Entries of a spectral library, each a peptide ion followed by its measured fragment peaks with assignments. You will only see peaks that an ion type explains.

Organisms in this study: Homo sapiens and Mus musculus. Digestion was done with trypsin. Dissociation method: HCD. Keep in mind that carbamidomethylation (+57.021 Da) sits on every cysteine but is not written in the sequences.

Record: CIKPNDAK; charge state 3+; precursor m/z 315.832
129.103:100.0 <y1-H2O>
130.087:12.6 <y1-NH3>
133.043:9.8 <a1>
147.113:17.4 <y1>
218.150:21.4 <y2>
246.128:13.6 <a2>
327.130:7.9 <int. PND>
328.176:2.9 <y6-NH3++>
333.179:5.6 <y3>
336.686:6.7 <y6++>
398.169:3.4 <int. PNDA>
447.220:3.4 <y4>
455.227:4.3 <int. KPND>
527.249:4.4 <y5-NH3>
544.273:25.2 <y5>
Chance of being right: 99%

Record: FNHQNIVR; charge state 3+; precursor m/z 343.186
101.071:5.7 <Q immonium>
110.072:23.2 <H immonium>
112.087:4.5 <R-NH3 immonium>
120.081:100.0 <F immonium>
158.092:6.2 <y1-NH3>
175.119:37.5 <y1>
252.109:11.5 <int. NH>
257.161:6.0 <y2-NH3>
274.188:28.9 <y2>
383.721:4.8 <y6++>
387.272:8.2 <y3>
432.224:5.4 <y7-NH3++>
501.314:8.2 <y4>
612.348:6.7 <y5-NH3>
629.375:13.2 <y5>
Chance of being right: 99%

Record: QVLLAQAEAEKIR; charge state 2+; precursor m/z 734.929
101.071:7.7 <a1>
175.119:15.1 <y1>
199.181:6.5 <int. LL-CO>
200.104:6.1 <int. AQ>
200.140:69.0 <a2>
210.124:21.3 <b2-H2O>
211.108:5.3 <b2-NH3>
227.175:7.8 <int. LL>
228.135:58.9 <b2>
323.207:23.1 <b3-H2O>
324.190:20.3 <b3-NH3>
341.219:44.1 <b3>
416.298:10.4 <y3>
436.291:7.7 <b4-H2O>
437.276:15.0 <b4-NH3>
454.302:5.6 <b4>
508.276:11.5 <y9++>
545.343:5.8 <y4>
564.822:6.5 <y10++>
616.378:15.2 <y5>
621.365:8.3 <y11++>
725.924:26.5 <precursor-H2O++>
726.422:26.6 <precursor-NH3++>
745.421:20.3 <y6>
816.459:48.1 <y7>
926.511:6.6 <y8-H2O>
927.492:11.7 <y8-NH3>
944.517:48.3 <y8>
998.529:6.3 <y9-NH3>
1015.554:100.0 <y9>
1128.639:54.0 <y10>
1241.722:51.3 <y11>
Chance of being right: 99%

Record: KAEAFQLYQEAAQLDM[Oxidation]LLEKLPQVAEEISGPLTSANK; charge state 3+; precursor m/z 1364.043
120.081:10.2 <F immonium>
129.102:36.8 <y1-H2O>
136.076:8.9 <Y immonium>
226.119:13.0 <int. PQ>
261.156:14.2 <y2>
329.182:12.6 <b3>
400.223:11.5 <b4>
419.230:18.9 <y4>
520.273:18.6 <y5>
547.291:17.5 <b5>
675.349:15.5 <b6>
730.411:18.9 <y7>
787.434:29.8 <y8>
788.433:45.5 <b7>
874.465:42.3 <y9>
951.492:24.4 <b8>
987.552:16.5 <y10>
1079.550:14.2 <b9>
1116.590:10.6 <y11>
1208.597:15.9 <b10>
1225.649:21.7 <b21++>
1245.635:12.6 <y12>
1279.635:13.7 <b11>
1316.668:22.3 <y13>
1350.670:14.1 <b12>
1415.751:13.6 <y14>
1478.743:14.3 <b13>
1640.851:100.0 <y16>
1652.340:15.6 <b29++>
1706.831:10.4 <b15>
1753.934:16.3 <y17>
Chance of being right: 99%

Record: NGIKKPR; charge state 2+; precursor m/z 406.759
172.072:57.5 <b2>
175.119:24.2 <y1>
272.172:39.3 <y2>
285.157:16.3 <b3>
349.738:47.8 <y6++>
398.245:59.2 <precursor-NH3++>
400.268:50.6 <y3>
528.362:100.0 <y4>
Chance of being right: 99%